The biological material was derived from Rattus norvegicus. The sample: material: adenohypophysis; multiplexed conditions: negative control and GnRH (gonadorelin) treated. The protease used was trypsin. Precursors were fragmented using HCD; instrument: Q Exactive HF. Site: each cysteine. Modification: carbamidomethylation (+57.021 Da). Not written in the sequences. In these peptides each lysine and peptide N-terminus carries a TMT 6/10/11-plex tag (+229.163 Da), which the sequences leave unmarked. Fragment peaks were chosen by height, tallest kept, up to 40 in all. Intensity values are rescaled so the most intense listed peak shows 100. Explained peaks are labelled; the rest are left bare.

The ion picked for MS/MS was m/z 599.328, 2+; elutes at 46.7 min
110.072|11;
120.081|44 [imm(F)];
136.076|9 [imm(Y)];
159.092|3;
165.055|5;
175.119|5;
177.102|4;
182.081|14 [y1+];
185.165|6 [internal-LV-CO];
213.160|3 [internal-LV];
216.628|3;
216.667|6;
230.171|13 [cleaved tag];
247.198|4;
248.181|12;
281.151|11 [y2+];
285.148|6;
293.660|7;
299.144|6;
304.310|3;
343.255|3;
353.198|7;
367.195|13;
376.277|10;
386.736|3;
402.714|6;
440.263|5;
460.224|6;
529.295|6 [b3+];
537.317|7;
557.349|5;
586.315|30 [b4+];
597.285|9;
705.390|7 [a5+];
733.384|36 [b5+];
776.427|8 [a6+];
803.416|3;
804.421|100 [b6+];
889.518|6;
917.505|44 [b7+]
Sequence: NGQGFALVY
Confidence: firm, 99%
Calculated mass: 1196.6393 Da
Specificity: one end was not made by the enzyme